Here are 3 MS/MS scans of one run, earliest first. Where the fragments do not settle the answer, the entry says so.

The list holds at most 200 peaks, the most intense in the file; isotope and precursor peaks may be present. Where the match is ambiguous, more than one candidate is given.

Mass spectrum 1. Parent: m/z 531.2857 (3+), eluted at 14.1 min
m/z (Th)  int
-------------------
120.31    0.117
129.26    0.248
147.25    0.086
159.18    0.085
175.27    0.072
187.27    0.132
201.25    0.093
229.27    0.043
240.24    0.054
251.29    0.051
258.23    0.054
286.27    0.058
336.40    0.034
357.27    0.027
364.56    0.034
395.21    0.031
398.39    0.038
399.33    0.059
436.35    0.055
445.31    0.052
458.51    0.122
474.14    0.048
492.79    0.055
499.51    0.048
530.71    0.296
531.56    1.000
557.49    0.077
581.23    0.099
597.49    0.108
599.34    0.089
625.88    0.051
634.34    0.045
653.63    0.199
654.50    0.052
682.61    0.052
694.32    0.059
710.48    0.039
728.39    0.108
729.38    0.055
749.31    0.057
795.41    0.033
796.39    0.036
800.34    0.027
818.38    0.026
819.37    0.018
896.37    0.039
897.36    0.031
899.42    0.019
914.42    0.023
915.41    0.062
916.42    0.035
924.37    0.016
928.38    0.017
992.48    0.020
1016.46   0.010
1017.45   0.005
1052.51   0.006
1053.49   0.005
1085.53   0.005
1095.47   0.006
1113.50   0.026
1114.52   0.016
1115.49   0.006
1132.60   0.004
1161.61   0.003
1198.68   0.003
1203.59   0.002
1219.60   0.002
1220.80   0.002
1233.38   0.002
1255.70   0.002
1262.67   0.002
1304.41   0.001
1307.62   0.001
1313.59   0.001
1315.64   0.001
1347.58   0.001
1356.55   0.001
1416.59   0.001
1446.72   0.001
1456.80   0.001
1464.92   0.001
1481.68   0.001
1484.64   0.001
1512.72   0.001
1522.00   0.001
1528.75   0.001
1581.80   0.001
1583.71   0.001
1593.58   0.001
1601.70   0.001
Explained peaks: y1 +K (147.25); y6 (818.38); y7 +P (915.41); y7(2+) (458.51); y8 +T (1016.46); y9 +P (1113.50); y9(2+) (557.49); y10(2+) +H (625.88); y11(2+) +L (682.61); b2 +DL (229.27); b4(2+) +LH (240.24); b10 (1161.61); b10(2+) (581.23); y1-H2O (129.26); y2-NH3 (286.27); y9-H2O (1095.47); a2 (201.25); y6 isotope (819.37); y7 isotope (916.42); y8 isotope (1017.45); y9 isotope (1114.52)
Ranking: {"DLLHPTPEEEKRK": "very likely"}
Modified residues: none | Formula: C69H114N20O23 | Theoretical neutral mass: 1590.8366 Da

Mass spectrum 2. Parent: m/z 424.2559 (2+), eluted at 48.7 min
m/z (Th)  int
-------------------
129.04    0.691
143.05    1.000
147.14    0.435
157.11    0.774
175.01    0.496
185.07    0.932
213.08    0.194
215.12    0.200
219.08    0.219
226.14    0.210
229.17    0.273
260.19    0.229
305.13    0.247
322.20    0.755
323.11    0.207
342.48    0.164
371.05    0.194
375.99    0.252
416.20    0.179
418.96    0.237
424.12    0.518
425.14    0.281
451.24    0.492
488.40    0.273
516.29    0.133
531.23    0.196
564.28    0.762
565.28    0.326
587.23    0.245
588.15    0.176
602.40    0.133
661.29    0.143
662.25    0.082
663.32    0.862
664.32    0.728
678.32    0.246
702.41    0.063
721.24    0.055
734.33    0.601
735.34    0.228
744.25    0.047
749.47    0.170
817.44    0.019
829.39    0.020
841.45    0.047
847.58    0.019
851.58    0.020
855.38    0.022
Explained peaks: y1 +R (175.01); y2 +F (322.20); y3 +E (451.24); y4 +I (564.28); y5 +V (663.32); y6 +A (734.33); b2 +LA (185.07); y2-NH3 (305.13); a2 (157.11); y4 isotope (565.28); y6 isotope (735.34)
Ranking: {"LAVIEFR": "very likely"}
Modified residues: none | Formula: C40H66N10O10 | Theoretical neutral mass: 846.4963 Da

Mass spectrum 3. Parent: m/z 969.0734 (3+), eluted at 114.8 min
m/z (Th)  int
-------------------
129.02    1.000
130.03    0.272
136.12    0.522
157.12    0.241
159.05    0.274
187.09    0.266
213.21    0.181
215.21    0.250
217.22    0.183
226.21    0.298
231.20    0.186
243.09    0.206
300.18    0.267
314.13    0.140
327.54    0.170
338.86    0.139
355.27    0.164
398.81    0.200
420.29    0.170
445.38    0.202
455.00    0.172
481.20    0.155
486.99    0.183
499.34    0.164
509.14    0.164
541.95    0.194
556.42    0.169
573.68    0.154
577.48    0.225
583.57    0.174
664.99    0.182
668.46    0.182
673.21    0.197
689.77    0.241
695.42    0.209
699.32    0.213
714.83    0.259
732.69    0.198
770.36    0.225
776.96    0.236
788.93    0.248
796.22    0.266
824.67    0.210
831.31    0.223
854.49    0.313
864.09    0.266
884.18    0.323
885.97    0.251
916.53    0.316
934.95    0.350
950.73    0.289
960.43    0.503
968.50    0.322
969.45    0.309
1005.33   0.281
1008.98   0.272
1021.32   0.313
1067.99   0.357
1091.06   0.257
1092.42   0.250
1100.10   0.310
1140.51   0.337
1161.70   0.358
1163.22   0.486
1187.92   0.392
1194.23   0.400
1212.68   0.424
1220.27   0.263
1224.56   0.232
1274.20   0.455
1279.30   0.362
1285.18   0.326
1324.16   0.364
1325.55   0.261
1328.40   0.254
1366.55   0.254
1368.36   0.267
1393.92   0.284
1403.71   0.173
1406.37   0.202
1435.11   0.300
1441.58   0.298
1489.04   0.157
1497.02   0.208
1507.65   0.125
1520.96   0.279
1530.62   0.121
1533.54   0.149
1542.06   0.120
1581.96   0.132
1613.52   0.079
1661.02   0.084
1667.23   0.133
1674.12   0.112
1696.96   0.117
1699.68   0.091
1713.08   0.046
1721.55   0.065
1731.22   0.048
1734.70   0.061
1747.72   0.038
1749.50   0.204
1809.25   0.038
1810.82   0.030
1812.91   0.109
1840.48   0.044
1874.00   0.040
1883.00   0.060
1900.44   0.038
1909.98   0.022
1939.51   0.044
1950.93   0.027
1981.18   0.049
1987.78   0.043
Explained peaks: nothing assigned
Ranking: not identified

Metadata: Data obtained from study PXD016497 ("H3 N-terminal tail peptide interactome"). Taxon: Xenopus laevis. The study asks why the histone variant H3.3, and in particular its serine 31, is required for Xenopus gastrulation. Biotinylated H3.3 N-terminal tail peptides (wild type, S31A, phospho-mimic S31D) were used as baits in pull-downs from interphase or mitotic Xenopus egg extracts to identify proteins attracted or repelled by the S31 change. Sample conditions: material: egg extract; extract: biotinylated H3.3 N-terminal tail peptide pull-down, streptavidin beads. The protease used was trypsin. Instrument: Orbitrap Fusion, HCD. Fragments were measured at unit resolution, so match them within 0.5 m/z.